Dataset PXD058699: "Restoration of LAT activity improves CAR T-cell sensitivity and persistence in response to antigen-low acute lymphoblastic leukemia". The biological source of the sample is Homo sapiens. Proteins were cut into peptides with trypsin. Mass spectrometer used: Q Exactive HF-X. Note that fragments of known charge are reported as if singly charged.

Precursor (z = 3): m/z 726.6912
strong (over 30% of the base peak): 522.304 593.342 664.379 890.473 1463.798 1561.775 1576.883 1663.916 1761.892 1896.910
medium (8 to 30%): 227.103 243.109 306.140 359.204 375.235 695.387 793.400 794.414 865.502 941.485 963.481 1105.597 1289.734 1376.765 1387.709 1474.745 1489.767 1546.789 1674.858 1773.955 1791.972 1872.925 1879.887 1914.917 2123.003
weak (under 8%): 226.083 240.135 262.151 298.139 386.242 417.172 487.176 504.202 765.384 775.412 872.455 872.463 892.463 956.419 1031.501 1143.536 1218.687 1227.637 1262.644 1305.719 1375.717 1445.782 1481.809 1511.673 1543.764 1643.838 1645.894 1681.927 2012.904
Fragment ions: 262.151 y2 +SR; 359.204 y3 +P; 963.481 y8; 1387.709 y12; 1474.745 y13 +S; 1561.775 y14 +S; 1674.858 y15 +I; 1761.892 y16 +S; 417.172 b4; 504.202 b5 +S; 865.502 y8-98; 1289.734 y12-98; 1376.765 y13-98; 1463.798 y14-98; 1543.764 y14-18; 1576.883 y15-98; 1663.916 y16-98; 1791.972 y17-98; 1872.925 y17-17; 487.176 b5-17; 243.109 internal NQ
Leading candidate: SSNQSISSPVLDAVPRT[+79.9663]PSR (almost certain)
Mods: phosphorylation on T17
Formula: C87H149N28O35P
Calculated monoisotopic mass: 2177.0478 Da
Precursor mass error: +1.8 ppm
Cleavages seen: 8 of 19
Protein match: Serine/arginine repetitive matrix protein 2 (SRRM2, Q9UQ35)
Residues: 1397-1416
Peptide ends: one end was not made by the enzyme
Order not shown by the fragments: S1-Q4, P9-D12, A13-T17, S19-R20